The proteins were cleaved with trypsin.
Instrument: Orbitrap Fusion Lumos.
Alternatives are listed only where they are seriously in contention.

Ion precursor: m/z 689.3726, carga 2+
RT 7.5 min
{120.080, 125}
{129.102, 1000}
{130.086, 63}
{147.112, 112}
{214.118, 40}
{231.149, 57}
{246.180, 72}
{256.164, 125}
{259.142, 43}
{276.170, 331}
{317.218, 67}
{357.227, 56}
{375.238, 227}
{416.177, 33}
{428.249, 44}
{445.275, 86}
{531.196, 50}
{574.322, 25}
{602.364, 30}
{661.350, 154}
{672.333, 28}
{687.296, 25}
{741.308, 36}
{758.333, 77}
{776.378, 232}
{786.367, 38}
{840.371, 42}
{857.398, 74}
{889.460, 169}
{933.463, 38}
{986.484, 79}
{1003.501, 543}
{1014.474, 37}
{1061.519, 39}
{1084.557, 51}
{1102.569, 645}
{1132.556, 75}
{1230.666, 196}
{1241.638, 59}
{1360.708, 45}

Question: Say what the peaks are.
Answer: 120.080 (imm F); 129.102 (y1-18); 130.086 (y1-17); 147.112 (y1); 214.118 (int VN); 246.180 (y2); 259.142 (b2-17); 276.170 (b2); 317.218 (y3); 357.227 (b3-18); 375.238 (b3); 416.177 (int SEQA); 428.249 (y4-17); 445.275 (y4); 574.322 (y5); 602.364 (b5); 661.350 (y6); 776.378 (y7); 889.460 (y8); 933.463 (b8); 986.484 (y9-17); 1003.501 (y9); 1061.519 (b9); 1084.557 (y10-18); 1102.569 (y10); 1132.556 (b10); 1230.666 (y11)

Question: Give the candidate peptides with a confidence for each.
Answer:
- FKVNLDSEQAVK (99%)